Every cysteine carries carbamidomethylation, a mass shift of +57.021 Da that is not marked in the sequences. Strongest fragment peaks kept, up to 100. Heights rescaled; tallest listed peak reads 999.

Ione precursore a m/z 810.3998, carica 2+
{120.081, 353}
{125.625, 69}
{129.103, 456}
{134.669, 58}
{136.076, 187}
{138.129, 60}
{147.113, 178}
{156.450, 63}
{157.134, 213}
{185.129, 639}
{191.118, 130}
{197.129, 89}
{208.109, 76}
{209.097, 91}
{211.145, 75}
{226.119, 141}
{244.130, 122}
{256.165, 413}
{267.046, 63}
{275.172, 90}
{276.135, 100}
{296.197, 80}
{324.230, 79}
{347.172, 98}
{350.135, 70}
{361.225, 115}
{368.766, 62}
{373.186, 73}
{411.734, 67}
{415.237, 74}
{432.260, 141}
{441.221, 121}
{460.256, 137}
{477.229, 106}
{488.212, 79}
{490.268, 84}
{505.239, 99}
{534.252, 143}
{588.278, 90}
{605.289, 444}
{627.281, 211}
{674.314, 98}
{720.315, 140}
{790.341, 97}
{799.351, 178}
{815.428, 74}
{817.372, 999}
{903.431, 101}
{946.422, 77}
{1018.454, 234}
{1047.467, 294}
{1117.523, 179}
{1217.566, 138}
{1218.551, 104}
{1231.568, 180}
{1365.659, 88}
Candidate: IAAFGLTEPN[+0.9840]AGSDAGK
Match confidence: 99%
PTMs: deamidation on N10; Monoisotopic mass: 1618.7839 Da; Precursor mass error: +0.7 ppm; Share of listed intensity explained: 60%; Backbone bonds with an ion: 13 of 16; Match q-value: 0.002; Observed mass: 1618.785 Da; Order not fixed by the main ion series: I1-A2, S13-D14, A15-G16
Fragment ions:
* 817.372 = y9
* 185.129 = b2
* 129.103 = y1-18
* 605.289 = y7
* 256.165 = b3
* 120.081 = imm. F
* 1047.467 = y11
* 157.134 = a2
* 799.351 = y9-18
* 147.113 = y1
* 534.252 = y6
* 432.260 = a5
* 720.315 = y8
* 1217.566 = y13
* 460.256 = b5
* 477.229 = y5
* 276.135 = internal AFG
* 347.172 = internal AAFG
* 674.314 = y14-17^2
* 275.172 = y3
* 946.422 = y10

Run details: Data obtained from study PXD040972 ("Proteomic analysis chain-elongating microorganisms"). The proteins underwent trypsin digestion. The fragmentation method was HCD, and the measurements were made on Q Exactive.